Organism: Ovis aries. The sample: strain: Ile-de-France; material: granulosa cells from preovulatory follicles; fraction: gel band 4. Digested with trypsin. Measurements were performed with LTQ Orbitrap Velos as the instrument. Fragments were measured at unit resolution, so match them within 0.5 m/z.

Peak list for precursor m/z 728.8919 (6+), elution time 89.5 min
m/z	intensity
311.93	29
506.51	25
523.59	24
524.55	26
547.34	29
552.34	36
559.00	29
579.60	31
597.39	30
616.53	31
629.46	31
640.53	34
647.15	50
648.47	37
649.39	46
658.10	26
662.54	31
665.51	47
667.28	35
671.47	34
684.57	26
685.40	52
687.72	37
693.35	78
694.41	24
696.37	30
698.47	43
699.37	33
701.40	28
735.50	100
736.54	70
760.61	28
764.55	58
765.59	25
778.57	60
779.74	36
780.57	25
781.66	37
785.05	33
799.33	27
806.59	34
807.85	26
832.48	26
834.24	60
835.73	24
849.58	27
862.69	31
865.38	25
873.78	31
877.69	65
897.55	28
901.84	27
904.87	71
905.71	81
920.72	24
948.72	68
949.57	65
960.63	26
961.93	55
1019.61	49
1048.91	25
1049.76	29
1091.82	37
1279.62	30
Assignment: LLSHTLLVTLAC[+57.0215]HHPNDFTPAVHASLDKFLANVSTVLTSK
Match confidence: 90%
Also possible: none
Modifications: carbamidomethylation on C12 | Chemical formula: C197H315N53O57S | Monoisotopic mass: 4367.3100 Da | Precursor error: -0.5 ppm | Share of listed intensity explained: 28% | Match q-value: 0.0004 | Stretches of unproven order: L1-T5, T9-L10, A11-H14, P15-P20, A21-H23, A24-L30, N32-V33, V36-K40
Peak assignments: y5 547.34 | b5 552.34 | y6 648.47 | b6 665.51 | y20(3+) 701.40 | y7 735.50 | b7-H2O 760.61 | b7 778.57 | b7+i 779.74 | b14(2+) 799.33 | b8 877.69 | y17(2+) 897.55 | y9 948.72 | b9-H2O 960.63 | y10 1019.61 | b10 1091.82